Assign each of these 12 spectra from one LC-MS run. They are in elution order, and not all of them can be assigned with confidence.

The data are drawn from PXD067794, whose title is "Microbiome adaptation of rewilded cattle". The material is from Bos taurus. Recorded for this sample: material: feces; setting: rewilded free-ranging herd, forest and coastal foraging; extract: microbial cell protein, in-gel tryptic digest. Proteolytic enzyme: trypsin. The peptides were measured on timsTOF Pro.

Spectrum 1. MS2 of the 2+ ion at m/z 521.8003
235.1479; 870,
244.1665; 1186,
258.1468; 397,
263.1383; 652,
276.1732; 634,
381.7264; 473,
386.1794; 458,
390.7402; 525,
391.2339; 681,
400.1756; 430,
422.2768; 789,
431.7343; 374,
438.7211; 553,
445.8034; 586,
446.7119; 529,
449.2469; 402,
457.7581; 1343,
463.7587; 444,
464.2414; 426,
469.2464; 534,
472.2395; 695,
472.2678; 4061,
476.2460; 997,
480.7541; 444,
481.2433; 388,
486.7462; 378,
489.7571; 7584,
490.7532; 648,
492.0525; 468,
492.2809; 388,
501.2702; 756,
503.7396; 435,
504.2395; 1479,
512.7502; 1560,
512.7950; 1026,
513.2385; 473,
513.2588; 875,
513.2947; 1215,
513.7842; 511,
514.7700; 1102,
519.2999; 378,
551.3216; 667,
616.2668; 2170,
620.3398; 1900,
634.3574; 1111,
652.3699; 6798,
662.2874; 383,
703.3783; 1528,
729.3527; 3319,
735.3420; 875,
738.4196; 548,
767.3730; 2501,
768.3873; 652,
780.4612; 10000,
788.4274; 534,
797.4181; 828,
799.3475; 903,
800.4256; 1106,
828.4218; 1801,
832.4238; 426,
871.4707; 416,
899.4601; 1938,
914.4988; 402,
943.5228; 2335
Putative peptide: VYKTEFKK - 0.99
Peak identities: y3+ (422.2768); y4+ (551.3216); y5+ (652.3699); y6+ (780.4612); y6++ (390.7402); y7+ (943.5228); y7++ (472.2678); b2+ (263.1383); b3+ (391.2339); b4+ (492.2809); b6+ (768.3873); y5-H2O+ (634.3574); y6-H2O++ (381.7264); y7-NH3++ (463.7587); a2+ (235.1479); precursor-H2O++ (512.7950); precursor-NH3++ (513.2947); internal FK (276.1732)

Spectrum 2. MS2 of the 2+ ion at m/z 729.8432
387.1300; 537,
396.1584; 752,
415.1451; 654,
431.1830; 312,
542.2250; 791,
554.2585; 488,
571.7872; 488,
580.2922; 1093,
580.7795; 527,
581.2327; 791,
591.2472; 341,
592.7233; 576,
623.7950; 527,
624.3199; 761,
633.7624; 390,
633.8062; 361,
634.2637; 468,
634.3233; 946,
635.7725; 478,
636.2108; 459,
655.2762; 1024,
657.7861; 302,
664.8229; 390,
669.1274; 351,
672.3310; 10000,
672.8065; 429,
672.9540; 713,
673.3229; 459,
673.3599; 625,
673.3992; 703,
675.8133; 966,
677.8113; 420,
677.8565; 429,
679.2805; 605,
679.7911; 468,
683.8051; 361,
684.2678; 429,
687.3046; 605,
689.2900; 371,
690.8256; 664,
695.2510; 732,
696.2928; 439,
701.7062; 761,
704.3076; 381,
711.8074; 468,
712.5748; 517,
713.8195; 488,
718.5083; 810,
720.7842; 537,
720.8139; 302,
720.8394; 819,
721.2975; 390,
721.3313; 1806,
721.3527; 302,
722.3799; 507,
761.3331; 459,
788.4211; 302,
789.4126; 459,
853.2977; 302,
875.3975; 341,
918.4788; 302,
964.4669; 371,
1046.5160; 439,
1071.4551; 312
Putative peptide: DPSNQEDVEAAKR - 0.98
Peak identities: y6+ (673.3992); y7+ (788.4211); y10++ (580.2922); y11++ (623.7950); y12++ (672.3310); b5+ (542.2250); b4-H2O+ (396.1584); b12-NH3++ (634.2637); precursor-H2O++ (720.8394); precursor-NH3++ (721.3313)

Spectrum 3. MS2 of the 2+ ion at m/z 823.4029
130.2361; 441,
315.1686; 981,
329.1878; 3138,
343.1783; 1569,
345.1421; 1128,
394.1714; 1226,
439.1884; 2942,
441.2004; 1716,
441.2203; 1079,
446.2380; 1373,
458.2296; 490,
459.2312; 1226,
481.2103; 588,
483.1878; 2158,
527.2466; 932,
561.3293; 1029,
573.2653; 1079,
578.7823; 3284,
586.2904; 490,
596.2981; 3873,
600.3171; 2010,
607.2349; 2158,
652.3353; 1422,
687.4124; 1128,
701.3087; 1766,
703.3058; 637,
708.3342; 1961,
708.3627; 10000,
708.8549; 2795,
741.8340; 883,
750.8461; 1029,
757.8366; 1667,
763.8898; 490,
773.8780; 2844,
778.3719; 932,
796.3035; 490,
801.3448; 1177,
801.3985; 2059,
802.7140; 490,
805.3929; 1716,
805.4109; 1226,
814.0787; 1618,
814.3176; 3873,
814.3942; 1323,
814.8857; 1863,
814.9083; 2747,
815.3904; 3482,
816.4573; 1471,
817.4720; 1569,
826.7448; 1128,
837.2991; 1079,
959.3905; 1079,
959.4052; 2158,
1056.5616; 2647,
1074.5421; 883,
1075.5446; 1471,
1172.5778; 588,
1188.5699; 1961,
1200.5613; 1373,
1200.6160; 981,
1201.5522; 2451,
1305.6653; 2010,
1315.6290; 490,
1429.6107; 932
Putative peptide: TENLNEEEKLNNAK - 0.99
Peak identities: y4+ (446.2380); y6+ (687.4124); y7+ (816.4573); y9+ (1074.5421); y10+ (1188.5699); y12++ (708.3627); b3+ (345.1421); b4+ (458.2296); b6+ (701.3087); b8+ (959.3905); b10+ (1200.5613); y3-NH3+ (315.1686); y10-NH3++ (586.2904); y13-H2O++ (763.8898); b4-NH3+ (441.2004); b13-NH3++ (741.8340); a10+ (1172.5778); precursor-H2O++ (814.3942); precursor-NH3++ (814.8857); precursor-NH3++ 13C (815.3904)

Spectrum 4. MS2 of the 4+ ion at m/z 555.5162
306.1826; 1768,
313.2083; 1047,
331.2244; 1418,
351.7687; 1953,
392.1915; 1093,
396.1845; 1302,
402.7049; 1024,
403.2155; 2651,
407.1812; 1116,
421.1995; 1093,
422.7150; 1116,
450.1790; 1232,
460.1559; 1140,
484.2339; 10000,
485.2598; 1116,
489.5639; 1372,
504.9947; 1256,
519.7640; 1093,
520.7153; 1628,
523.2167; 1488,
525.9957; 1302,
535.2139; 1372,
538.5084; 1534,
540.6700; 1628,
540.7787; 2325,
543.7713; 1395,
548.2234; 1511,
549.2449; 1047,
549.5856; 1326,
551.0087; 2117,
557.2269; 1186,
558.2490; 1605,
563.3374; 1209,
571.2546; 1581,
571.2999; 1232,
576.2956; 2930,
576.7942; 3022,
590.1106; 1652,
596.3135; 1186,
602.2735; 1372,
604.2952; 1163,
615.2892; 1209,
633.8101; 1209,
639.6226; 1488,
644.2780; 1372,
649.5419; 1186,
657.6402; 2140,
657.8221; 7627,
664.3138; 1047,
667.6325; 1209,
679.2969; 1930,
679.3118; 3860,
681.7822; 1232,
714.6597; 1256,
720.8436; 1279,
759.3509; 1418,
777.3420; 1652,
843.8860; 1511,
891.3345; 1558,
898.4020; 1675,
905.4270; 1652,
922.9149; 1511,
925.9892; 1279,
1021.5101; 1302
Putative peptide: ALKENM[Oxidation]SDYAIYDTAADRR - 0.90
Peak identities: y2+ (331.2244); y7++ (402.7049); y8++ (484.2339); y9++ (540.7787); y10++ (576.2956); y11++ (657.8221); y2-H2O+ (313.2083); y5-NH3+ (571.2999); precursor-H2O++++ (551.0087); y10++ 13C (576.7942)

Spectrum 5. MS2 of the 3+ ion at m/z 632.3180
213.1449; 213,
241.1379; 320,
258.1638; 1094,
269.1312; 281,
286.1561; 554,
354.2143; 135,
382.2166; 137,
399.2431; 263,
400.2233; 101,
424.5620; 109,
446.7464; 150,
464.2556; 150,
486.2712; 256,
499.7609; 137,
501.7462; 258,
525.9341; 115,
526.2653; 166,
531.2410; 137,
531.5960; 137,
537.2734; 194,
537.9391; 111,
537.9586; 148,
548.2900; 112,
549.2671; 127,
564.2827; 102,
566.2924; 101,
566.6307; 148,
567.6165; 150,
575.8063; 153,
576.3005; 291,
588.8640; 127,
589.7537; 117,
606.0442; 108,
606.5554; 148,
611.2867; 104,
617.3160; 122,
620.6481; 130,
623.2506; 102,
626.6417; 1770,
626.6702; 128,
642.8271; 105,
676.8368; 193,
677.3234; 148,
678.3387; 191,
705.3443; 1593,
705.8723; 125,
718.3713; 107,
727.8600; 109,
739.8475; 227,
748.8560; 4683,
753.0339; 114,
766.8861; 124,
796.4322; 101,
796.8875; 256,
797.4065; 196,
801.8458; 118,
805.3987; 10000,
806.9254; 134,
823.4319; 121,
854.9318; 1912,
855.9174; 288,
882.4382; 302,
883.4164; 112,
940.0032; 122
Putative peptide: WVLSGSNGVTRPEYSSR - 0.90
Peak identities: y10++ (576.3005); y12++ (676.8368); y13++ (705.3443); y14++ (748.8560); y15++ (805.3987); y15+++ (537.2734); y16++ (854.9318); b2+ (286.1561); b3+ (399.2431); b4+ (486.2712); y14-H2O++ (739.8475); y15-NH3++ (796.8875); b9-H2O+ (882.4382); b9-NH3+ (883.4164); a2+ (258.1638); precursor-NH3+++ (626.6417)

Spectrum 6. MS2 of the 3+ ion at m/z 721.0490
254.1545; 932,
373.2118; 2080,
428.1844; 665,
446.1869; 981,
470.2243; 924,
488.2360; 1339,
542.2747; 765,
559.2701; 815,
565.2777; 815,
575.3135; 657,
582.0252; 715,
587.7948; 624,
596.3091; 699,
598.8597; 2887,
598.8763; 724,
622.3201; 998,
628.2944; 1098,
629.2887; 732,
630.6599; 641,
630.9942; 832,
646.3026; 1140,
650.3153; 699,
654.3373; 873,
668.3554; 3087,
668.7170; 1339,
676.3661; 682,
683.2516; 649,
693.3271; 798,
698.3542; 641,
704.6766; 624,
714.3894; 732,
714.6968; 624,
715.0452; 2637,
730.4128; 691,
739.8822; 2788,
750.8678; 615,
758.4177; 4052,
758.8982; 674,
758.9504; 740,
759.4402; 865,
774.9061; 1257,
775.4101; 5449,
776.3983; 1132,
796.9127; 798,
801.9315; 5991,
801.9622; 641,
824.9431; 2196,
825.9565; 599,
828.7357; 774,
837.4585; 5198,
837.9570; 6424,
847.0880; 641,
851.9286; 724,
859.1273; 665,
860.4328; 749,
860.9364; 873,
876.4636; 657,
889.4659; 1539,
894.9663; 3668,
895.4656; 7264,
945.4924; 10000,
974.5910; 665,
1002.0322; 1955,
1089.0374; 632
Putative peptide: GTITDASGFDPLRDAEVLRK - 0.90
Peak identities: y10++ (598.8597); y13++ (758.4177); y14++ (801.9315); y15++ (837.4585); y16++ (894.9663); y17++ (945.4924); y17+++ (630.6599); y18++ (1002.0322); y18+++ (668.3554); b4+ (373.2118); b5+ (488.2360); b6+ (559.2701); b7+ (646.3026); b3-H2O+ (254.1545); b5-H2O+ (470.2243); b7-H2O+ (628.2944); precursor-H2O+++ (715.0452); y17+++ 13C (630.9942); y15++ 13C (837.9570); y16++ 13C (895.4656)

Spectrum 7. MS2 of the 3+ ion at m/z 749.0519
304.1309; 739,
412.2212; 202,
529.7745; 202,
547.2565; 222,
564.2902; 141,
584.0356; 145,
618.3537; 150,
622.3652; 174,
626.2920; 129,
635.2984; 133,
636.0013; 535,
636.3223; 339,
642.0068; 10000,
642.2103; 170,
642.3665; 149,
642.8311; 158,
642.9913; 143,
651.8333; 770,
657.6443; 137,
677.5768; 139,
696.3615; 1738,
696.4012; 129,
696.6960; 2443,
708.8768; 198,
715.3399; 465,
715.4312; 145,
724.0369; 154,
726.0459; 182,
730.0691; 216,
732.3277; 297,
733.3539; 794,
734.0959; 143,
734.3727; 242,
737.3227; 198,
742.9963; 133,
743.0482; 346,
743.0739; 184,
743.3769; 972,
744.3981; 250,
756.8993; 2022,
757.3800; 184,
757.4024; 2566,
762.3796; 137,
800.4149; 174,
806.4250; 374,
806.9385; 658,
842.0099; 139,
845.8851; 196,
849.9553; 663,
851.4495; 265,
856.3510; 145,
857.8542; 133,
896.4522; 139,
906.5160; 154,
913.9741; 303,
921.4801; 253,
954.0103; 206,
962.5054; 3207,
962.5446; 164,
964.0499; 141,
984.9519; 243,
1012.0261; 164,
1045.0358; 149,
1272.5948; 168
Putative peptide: ASYPQSVPIPFHGDYIGLQR - 0.90
Peak identities: y8+ (921.4801); y9++ (529.7745); y11++ (651.8333); y13++ (756.8993); y14++ (806.4250); y15++ (849.9553); y16++ (913.9741); y17++ (962.5054); y17+++ (642.0068); y18+++ (696.3615); b5+ (547.2565); b7+ (733.3539); y11-H2O++ (642.8311); y17-NH3++ (954.0103); b3-H2O+ (304.1309); b7-H2O+ (715.3399); precursor-H2O+++ (743.0482); precursor-NH3+++ (743.3769); internal PQSV (412.2212); y18+++ 13C (696.6960); y13++ 13C (757.4024)

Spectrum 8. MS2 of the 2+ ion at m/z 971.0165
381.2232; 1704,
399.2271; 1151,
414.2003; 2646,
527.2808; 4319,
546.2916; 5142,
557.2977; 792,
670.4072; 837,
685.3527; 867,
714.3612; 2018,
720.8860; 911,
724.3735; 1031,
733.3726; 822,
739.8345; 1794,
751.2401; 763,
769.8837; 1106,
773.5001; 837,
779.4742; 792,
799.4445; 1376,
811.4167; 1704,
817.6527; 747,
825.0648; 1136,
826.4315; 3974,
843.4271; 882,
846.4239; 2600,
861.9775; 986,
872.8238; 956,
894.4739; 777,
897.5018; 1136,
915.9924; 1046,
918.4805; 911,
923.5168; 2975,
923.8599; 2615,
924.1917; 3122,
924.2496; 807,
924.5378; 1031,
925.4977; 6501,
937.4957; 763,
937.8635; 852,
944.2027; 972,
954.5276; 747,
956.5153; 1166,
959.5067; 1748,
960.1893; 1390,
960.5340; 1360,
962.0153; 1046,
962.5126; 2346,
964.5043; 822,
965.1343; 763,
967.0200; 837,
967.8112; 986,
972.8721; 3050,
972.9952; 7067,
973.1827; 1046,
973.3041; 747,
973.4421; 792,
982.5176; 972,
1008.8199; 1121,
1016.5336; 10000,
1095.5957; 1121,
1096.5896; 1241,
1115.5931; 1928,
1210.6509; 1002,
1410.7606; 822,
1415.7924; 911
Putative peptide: GVQEIGELVGLNSVELER - 0.90
Peak identities: y4+ (546.2916); y7+ (846.4239); y8+ (959.5067); y9+ (1016.5336); y10+ (1115.5931); b4+ (414.2003); b5+ (527.2808); b8+ (826.4315); b9+ (925.4977); b10+ (982.5176); b11+ (1095.5957); y3-H2O+ (399.2271); b10-H2O+ (964.5043); a9+ (897.5018); a10+ (954.5276); precursor-H2O++ (962.0153); precursor-NH3++ (962.5126); b11+ 13C (1096.5896)

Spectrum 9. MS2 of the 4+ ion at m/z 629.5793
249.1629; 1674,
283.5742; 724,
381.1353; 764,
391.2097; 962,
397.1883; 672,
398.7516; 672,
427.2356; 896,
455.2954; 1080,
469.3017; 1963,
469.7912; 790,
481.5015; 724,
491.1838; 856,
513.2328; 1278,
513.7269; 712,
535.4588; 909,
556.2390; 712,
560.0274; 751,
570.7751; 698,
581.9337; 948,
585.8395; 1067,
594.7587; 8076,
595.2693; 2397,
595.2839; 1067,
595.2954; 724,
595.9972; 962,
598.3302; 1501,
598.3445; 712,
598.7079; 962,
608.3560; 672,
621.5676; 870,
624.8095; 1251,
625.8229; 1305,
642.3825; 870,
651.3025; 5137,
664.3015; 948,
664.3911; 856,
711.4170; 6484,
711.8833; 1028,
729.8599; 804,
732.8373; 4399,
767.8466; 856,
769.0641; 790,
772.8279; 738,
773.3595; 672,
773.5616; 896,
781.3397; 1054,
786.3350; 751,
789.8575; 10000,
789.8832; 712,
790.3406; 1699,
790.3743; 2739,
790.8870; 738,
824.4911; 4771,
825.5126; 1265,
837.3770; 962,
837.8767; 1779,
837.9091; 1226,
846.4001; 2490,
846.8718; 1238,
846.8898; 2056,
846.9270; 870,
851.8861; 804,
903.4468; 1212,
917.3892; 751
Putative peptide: VNRLDLLLNYLYTSEEEM[Oxidation]KR - 0.90
Peak identities: y6+ (837.3770); y8++ (513.2328); y9++ (594.7587); y10++ (651.3025); y11++ (732.8373); y12++ (789.8575); y13++ (846.4001); b5+ (598.3302); b6+ (711.4170); b7+ (824.4911); b11++ (664.3911); y12-NH3++ (781.3397); y13-NH3++ (837.8767)

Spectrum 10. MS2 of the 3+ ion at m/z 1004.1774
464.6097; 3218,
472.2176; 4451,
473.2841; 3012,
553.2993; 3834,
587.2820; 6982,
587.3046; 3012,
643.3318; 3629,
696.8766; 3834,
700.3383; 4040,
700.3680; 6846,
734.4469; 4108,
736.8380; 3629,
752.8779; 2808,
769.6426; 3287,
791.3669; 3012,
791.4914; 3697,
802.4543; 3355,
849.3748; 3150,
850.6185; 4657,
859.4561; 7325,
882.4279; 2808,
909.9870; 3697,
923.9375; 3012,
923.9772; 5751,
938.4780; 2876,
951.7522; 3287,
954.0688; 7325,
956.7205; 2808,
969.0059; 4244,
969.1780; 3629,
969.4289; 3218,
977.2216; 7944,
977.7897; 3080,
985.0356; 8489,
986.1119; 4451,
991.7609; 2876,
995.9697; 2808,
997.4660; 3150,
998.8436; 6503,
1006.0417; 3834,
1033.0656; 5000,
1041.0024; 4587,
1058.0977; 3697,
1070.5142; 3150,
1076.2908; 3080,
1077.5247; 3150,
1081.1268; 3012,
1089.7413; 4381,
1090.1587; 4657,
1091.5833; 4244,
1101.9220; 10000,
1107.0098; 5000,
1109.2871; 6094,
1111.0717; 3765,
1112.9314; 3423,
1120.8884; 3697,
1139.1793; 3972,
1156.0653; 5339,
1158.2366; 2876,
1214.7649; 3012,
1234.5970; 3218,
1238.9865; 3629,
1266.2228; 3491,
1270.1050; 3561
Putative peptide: IM[Oxidation]IVITDGEKYLDPLEYSDVIPEADR - 0.60
Peak identities: y5+ (587.2820); y6+ (700.3680); b4+ (473.2841); b8+ (859.4561); b12++ (696.8766); b16++ (923.9772); b20++ (1156.0653); y4-H2O+ (472.2176)

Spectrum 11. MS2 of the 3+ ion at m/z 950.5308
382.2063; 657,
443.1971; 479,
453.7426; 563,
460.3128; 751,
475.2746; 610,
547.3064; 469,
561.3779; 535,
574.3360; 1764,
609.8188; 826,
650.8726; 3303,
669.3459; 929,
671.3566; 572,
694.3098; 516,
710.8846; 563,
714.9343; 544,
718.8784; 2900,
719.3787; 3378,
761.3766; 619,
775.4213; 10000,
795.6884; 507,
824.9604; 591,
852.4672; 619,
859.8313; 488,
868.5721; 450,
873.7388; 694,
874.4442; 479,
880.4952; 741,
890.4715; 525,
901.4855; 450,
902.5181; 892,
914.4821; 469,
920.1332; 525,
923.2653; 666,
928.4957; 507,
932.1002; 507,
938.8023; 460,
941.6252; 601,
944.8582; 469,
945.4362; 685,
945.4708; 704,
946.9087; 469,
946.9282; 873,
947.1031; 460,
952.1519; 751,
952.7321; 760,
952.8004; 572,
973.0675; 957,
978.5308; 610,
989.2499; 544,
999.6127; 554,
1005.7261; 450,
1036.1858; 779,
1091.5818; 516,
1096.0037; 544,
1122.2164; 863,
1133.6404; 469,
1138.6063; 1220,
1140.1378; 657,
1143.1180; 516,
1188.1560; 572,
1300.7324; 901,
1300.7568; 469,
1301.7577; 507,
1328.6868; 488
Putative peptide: FAQKVPTAHLEDVLPLAEDITTILSK - 0.90
Peak identities: y4+ (460.3128); y12+ (1300.7324); y12++ (650.8726); y22++ (1188.1560); b5+ (574.3360); b10++ (547.3064); b12++ (669.3459); b13++ (718.8784); b14++ (775.4213); b16++ (880.4952); precursor-NH3+++ (944.8582); b13++ 13C (719.3787)

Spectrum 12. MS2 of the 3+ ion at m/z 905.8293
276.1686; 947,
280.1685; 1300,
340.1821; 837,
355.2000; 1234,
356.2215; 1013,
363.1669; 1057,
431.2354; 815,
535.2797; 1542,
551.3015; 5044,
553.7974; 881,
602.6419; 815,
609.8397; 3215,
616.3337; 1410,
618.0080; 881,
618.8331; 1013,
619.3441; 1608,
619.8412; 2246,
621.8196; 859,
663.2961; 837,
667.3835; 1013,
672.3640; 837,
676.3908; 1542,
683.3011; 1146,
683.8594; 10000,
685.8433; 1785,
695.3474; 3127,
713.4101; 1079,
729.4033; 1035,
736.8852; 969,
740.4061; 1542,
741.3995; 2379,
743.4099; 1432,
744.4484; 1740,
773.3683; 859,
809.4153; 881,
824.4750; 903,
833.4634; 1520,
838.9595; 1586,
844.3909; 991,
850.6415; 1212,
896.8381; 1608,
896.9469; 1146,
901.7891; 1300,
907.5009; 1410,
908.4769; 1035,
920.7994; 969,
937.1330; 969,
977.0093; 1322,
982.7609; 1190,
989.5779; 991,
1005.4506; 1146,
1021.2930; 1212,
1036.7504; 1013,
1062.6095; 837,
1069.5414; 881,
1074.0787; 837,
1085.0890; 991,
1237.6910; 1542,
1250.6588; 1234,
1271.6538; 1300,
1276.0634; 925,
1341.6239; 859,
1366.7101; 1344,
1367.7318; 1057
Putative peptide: APPWVPAVGFTLLPSLGGFLGAQYTR - 0.60
Peak identities: y2+ (276.1686); y6+ (695.3474); y10+ (1069.5414); y10++ (535.2797); y13+ (1366.7101); y13++ (683.8594); y14++ (740.4061); b5+ (551.3015); y16-NH3++ (838.9595); y21-H2O++ (1074.0787); internal PSLG (355.2000); internal AQY (363.1669)